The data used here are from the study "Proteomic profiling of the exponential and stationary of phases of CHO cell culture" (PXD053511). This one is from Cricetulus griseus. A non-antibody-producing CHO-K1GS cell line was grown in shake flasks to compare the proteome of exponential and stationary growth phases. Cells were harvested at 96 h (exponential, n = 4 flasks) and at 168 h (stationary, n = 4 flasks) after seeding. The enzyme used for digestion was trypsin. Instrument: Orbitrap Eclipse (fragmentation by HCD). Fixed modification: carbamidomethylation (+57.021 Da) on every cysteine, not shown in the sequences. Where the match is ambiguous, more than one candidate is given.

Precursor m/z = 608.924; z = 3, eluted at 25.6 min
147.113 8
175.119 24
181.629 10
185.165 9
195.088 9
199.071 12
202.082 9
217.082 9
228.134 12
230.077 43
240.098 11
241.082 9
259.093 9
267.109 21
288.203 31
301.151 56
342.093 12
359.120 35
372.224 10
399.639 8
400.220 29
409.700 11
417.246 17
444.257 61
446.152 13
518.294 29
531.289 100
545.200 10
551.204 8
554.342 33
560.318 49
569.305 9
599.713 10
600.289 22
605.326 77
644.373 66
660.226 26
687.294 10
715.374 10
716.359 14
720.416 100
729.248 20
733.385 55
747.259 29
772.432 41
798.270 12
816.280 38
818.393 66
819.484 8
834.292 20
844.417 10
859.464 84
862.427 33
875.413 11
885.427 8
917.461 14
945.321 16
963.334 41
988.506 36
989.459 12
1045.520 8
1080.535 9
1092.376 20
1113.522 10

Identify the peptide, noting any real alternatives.
HEYDDSSEEQSTEIR
Confidence: 0.99
Lower-ranked matches: none close

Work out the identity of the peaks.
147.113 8 n/a
175.119 24 y1
181.629 10 n/a
185.165 9 n/a
195.088 9 n/a
199.071 12 n/a
202.082 9 n/a
217.082 9 n/a
228.134 12 n/a
230.077 43 n/a
240.098 11 n/a
241.082 9 n/a
259.093 9 n/a
267.109 21 b2
288.203 31 y2
301.151 56 n/a
342.093 12 n/a
359.120 35 n/a
372.224 10 n/a
399.639 8 n/a
400.220 29 y3-NH3
409.700 11 n/a
417.246 17 y3
444.257 61 n/a
446.152 13 n/a
518.294 29 y4
531.289 100 n/a
545.200 10 b4
551.204 8 n/a
554.342 33 n/a
560.318 49 n/a
569.305 9 n/a
599.713 10 n/a
600.289 22 n/a
605.326 77 y5
644.373 66 n/a
660.226 26 b5
687.294 10 n/a
715.374 10 y6-H2O
716.359 14 y6-NH3
720.416 100 n/a
729.248 20 b6-H2O
733.385 55 y6
747.259 29 b6
772.432 41 n/a
798.270 12 n/a
816.280 38 b7-H2O
818.393 66 n/a
819.484 8 n/a
834.292 20 b7
844.417 10 y7-H2O
859.464 84 n/a
862.427 33 y7
875.413 11 n/a
885.427 8 n/a
917.461 14 n/a
945.321 16 b8-H2O
963.334 41 b8
988.506 36 n/a
989.459 12 n/a
1045.520 8 n/a
1080.535 9 n/a
1092.376 20 b9
1113.522 10 n/a
Likely also present: NDESQLSPATR/2 at m/z 609.29, with b2 230.077, b3 359.120, y4 444.257, b4 446.152, y5 531.289, y6 644.373, b6 687.294, y7 772.432, y8 859.464, y9 988.506